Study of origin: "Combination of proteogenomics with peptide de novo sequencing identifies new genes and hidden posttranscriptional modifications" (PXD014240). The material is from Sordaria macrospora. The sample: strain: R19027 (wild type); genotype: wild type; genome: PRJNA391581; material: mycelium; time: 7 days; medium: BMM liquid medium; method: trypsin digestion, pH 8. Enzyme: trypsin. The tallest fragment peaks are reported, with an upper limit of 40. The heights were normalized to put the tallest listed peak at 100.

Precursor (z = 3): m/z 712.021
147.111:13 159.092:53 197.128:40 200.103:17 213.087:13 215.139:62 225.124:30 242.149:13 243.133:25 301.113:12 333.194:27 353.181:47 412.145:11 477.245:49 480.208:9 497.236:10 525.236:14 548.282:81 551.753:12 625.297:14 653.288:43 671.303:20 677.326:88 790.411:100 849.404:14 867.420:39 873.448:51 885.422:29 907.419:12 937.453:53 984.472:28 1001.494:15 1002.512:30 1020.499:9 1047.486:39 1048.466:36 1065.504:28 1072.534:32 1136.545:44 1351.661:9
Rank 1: ELQGNELTLAQM[Oxidation]LEAGSWK
Reliability: 0.99
Mods: oxidation on M12 | Protein's organism: Sordaria macrospora | Precursor neutral mass: 2133.041 Da | Order taken from the database: E1-L2, Q3-E6, L7-T8, G16-S17
Interpreted peaks: 147.11 = y1 | 159.09 = imm. W | 200.10 = AQ internal | 215.14 = a2 | 225.12 = b2-18 | 242.15 = LQ internal | 243.13 = b2 | 301.11 = GNE internal | 333.19 = y2 | 353.18 = b3-18 | 477.25 = y4 | 525.24 = b5-17 | 548.28 = y5 | 653.29 = b6-18 | 671.30 = b6 | 677.33 = y6 | 790.41 = y7 | 867.42 = b8-18 | 873.45 = y8-64 | 885.42 = b8 | 937.45 = y8 | 1047.49 = y9-18 | 1048.47 = y9-17 | 1065.50 = y9 | 1136.55 = y10